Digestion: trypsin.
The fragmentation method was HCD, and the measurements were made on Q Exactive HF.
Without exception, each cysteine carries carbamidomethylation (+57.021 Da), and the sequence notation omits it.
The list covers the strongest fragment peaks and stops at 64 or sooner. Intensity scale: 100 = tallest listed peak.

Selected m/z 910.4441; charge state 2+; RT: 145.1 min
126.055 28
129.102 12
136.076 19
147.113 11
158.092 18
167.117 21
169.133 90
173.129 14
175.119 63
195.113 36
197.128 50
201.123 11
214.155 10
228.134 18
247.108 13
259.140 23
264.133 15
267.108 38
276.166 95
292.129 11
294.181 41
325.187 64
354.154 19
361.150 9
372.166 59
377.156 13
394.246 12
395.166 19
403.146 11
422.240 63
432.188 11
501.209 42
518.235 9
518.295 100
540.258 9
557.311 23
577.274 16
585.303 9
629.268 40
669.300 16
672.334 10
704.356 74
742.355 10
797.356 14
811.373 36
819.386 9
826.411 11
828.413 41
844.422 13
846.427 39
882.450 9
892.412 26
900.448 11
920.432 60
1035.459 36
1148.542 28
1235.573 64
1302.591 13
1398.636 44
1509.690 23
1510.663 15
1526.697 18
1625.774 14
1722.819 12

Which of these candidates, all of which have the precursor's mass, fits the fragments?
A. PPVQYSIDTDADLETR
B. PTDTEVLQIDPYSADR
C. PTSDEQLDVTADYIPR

The peptide is PPVQYSIDTDADLETR (A).

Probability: 0.99
Peak labels: 518.295 -> y4, 276.166 -> y2, 169.133 -> internal-PV-CO, 704.356 -> y6, 1235.573 -> y11, 325.187 -> internal-PVQ, 422.240 -> b4, 175.119 -> y1, 920.432 -> y8, 197.128 -> internal-PV, 1398.636 -> y12, 294.181 -> b3, 1035.459 -> y9, 195.113 -> b2, 1148.542 -> y10, 557.311 -> a5, 259.140 -> y2-NH3, 167.117 -> a2, 136.076 -> imm(Y), 228.134 -> internal-VQ, 1526.697 -> y13, 158.092 -> y1-NH3, 264.133 -> internal-QY-CO, 173.129 -> internal-SI-CO, 1625.774 -> y14, 1302.591 -> b12, 1722.819 -> y15, 394.246 -> a4, 900.448 -> b8, 292.129 -> internal-QY, 201.123 -> internal-SI, 403.146 -> internal-DTDA, 672.334 -> b6, 819.386 -> y7, 518.235 -> y9²⁺, 585.303 -> b5